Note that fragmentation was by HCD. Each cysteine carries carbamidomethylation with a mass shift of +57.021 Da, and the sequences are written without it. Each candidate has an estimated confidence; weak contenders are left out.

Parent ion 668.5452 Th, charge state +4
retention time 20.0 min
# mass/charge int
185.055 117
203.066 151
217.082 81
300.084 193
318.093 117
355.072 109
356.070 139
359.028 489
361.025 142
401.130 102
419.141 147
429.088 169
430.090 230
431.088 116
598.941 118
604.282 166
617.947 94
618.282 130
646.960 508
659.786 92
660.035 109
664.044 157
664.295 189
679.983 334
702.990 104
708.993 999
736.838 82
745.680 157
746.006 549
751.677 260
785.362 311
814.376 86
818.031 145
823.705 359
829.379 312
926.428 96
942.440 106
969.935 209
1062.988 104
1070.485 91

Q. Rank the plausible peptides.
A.
1. DSDTQSVSGHGQAGHHQQSHQESAR - very high

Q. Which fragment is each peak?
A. 814.376 = y7; 942.440 = y8 +Q; 604.282 = y10++ +HQ; 736.838 = y13++ +AGH; 829.379 = y15++ +GQ; 598.941 = y16+++ +H; 926.428 = y17++ +G; 617.947 = y17+++; 969.935 = y18++ +S; 646.960 = y18+++; 679.983 = y19+++ +V; 1062.988 = y20++ +S; 708.993 = y20+++; 751.677 = y21+++ +Q; 785.362 = y22+++ +T; 823.705 = y23+++ +D; 203.066 = b2 +DS; 318.093 = b3 +D; 419.141 = b4 +T; 185.055 = b2-H2O; 300.084 = b3-H2O; 401.130 = b4-H2O; 664.044 = parent-H2O++++; 217.082 = int. DT; 618.282 = y17+++ 13C; 664.295 = parent-H2O++++ 13C

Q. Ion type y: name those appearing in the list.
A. y7, y8, y10, y13, y15, y16, y17, y18, y19, y20, y21, y22 and y23.

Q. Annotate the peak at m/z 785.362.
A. The ion y22+++ gives the peak at m/z 785.362; it corresponds to the last 22 residues (TQSVSGHGQAGHHQQSHQESAR), charge 3+.